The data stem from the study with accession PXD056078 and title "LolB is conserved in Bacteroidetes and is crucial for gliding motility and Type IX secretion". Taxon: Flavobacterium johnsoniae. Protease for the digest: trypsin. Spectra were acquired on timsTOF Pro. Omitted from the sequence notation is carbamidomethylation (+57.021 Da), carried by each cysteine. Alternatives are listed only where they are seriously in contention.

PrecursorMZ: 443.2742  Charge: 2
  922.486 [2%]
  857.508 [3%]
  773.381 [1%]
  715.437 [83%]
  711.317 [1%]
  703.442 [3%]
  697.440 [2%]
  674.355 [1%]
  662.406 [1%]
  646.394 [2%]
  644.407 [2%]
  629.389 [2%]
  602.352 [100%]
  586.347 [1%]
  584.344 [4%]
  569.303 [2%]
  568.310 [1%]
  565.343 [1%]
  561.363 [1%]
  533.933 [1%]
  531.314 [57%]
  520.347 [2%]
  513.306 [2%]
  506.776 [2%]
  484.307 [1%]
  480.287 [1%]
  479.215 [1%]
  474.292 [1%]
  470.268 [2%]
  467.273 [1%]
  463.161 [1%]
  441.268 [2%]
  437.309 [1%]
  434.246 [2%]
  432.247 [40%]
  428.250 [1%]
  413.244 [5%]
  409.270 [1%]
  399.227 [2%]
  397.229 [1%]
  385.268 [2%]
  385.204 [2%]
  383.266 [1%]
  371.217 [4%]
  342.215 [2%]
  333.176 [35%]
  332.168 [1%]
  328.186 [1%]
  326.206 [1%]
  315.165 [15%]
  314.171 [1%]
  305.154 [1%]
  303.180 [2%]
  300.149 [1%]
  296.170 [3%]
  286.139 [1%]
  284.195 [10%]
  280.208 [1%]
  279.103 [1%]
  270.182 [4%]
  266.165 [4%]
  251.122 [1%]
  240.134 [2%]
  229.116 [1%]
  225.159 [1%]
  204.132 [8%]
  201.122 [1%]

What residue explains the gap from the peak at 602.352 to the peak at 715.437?
The separation is 113.085, consistent with leucine or isoleucine (L/I) at residue mass 113.084.

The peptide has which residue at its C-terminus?
Lysine, symbol K.

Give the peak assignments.
204.132 (y2); 333.176 (y3); 432.247 (y4); 531.314 (y5); 266.165 (y5²⁺); 602.352 (y6); 715.437 (y7); 284.195 (b3); 315.165 (y3-H2O); 513.306 (y5-H2O); 584.344 (y6-H2O); 270.182 (internal AVV); 286.139 (internal VEG); 328.186 (internal VVE); 383.266 (internal LAVV); 399.227 (internal AVVE)

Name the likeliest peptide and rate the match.
1. GILAVVEGK	0.99

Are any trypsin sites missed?
Zero missed sites.

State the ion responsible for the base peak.
m/z 602.352 is labelled y6, which refers to the last 6 residues (AVVEGK), charge 1+.